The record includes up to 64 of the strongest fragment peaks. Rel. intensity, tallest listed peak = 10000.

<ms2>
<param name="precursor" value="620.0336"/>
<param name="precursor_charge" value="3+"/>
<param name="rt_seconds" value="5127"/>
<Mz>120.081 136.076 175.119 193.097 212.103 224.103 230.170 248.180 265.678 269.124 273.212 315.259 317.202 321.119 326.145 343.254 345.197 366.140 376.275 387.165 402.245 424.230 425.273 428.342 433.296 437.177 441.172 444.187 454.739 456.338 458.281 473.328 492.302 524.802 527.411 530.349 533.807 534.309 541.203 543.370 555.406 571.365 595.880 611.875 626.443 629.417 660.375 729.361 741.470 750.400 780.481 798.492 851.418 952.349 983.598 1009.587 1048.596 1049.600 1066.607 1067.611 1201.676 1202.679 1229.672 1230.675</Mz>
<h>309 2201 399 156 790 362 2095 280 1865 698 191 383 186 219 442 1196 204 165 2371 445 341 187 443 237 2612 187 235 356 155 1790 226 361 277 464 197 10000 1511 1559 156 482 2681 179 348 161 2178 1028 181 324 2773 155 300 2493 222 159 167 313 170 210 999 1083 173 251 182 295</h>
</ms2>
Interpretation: (+229.16)-LIVADGPNGYVPGK(+229.16), probability 99%
Modifications: a TMT 6/10/11-plex tag on the N-terminus and a TMT 6/10/11-plex tag on K14 | Chemical formula: C80[13C]8H142N18[15N]2O23 | Monoisotopic mass: 1857.0766 Da | Bonds covered: 12 of 13 | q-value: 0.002 | Organism: Drosophila melanogaster | Precursor neutral mass: 1857.079 Da | Order not fixed by the main ion series: P7-N8
Ions assigned: 530.349 = y3, 741.470 = b5, 555.406 = b3, 433.296 = y2, 798.492 = b6, 376.275 = y1, 136.076 = imm Y, 626.443 = b4, 230.170 = tag ion, 265.678 = y3(2+), 456.338 = b2, 343.254 = b1, 1067.611 = b9+i, 629.417 = y4, 1066.607 = b9, 212.103 = int(PN), 269.124 = int(GPN), 326.145 = int(GPNG), 315.259 = a1, 1009.587 = b8, 780.481 = b6-H2O, 1202.679 = a10+i, 428.342 = a2, 1049.600 = b9-H2O+i, 527.411 = a3, 1229.672 = b10, 1201.676 = a10, 1048.596 = b9-H2O

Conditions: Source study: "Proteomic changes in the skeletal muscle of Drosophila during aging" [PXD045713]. The sample was taken from Drosophila melanogaster. Sample conditions: run type: fraction series; strain: w1118; material: thorax (skeletal muscle), male; mixed conditions: age 1 week and 8 weeks; fraction: 3. Digestion was done with trypsin. Fragmentation was carried out by HCD, with Orbitrap Fusion as the instrument.